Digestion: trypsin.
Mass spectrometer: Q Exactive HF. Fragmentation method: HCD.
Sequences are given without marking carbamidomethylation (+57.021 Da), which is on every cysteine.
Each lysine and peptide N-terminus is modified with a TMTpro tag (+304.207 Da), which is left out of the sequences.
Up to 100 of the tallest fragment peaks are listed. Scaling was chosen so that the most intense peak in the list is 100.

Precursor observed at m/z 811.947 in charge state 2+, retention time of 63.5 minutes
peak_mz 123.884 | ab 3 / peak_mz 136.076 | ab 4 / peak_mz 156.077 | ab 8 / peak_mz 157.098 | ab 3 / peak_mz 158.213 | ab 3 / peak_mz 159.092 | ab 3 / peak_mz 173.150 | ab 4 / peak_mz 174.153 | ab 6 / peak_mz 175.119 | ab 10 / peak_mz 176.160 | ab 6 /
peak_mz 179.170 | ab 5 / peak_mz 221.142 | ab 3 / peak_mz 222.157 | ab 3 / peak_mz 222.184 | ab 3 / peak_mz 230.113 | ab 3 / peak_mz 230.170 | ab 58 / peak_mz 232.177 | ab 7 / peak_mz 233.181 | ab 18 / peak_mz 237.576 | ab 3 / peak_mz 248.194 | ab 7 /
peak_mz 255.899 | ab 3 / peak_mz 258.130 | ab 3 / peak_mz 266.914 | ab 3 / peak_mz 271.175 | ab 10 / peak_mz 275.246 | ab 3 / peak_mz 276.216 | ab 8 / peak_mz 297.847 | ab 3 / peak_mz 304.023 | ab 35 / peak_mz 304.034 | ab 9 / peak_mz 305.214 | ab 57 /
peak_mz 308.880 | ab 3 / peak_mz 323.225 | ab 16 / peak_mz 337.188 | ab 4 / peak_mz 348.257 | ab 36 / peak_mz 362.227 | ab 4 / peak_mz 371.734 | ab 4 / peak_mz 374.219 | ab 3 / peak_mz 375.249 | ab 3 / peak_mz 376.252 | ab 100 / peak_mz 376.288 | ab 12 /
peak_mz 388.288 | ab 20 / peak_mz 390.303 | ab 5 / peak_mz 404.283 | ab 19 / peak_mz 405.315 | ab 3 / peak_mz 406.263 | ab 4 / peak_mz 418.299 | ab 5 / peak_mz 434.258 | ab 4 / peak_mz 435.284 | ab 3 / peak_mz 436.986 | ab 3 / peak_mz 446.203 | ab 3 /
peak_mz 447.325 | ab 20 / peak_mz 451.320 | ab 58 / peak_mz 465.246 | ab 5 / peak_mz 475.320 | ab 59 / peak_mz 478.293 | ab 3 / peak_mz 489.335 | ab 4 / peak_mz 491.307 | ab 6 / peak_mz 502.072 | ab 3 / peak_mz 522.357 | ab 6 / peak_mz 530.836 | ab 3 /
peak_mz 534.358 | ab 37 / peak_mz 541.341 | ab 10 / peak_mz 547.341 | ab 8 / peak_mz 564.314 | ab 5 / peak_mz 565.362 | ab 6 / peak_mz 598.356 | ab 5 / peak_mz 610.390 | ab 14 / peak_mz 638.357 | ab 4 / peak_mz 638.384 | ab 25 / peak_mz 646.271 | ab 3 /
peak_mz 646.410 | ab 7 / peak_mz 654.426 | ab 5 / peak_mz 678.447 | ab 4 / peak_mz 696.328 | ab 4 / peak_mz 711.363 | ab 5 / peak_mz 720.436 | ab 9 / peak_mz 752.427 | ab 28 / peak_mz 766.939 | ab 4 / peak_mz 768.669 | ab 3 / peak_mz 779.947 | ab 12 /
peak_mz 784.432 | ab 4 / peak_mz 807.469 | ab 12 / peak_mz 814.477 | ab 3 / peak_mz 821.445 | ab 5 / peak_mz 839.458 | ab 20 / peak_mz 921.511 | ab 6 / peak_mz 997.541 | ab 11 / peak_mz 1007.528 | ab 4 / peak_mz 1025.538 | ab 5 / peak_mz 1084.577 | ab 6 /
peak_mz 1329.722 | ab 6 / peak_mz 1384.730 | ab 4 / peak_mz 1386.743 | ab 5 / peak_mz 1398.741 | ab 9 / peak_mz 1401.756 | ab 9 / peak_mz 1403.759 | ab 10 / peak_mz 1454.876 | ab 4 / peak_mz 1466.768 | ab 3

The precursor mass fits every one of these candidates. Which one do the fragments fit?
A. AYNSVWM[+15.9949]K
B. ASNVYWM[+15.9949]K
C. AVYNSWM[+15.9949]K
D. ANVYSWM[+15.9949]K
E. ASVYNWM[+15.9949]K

Answer C: AVYNSWM[+15.9949]K.

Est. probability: 99%
Identified fragments: 136.08 = Imm-Y, 159.09 = Imm-W, 305.21 = cleaved tag, 348.26 = a_1+, 376.25 = b_1+, 447.33 = a_2+, 451.32 = y_1+, 475.32 = b_2+, 534.36 = y_2-CH4SO+, 598.36 = y_2+, 610.39 = a_3+, 638.38 = b_3+, 720.44 = y_3-CH4SO+, 752.43 = b_4+, 779.95 = precursor-CH4SO++, 784.43 = y_3+, 807.47 = y_4-CH4SO+, 821.45 = b_5-H2O+, 839.46 = b_5+, 921.51 = y_5-CH4SO+, 997.54 = a_6+, 1007.53 = b_6-H2O+, 1025.54 = b_6+, 1084.58 = y_6-CH4SO+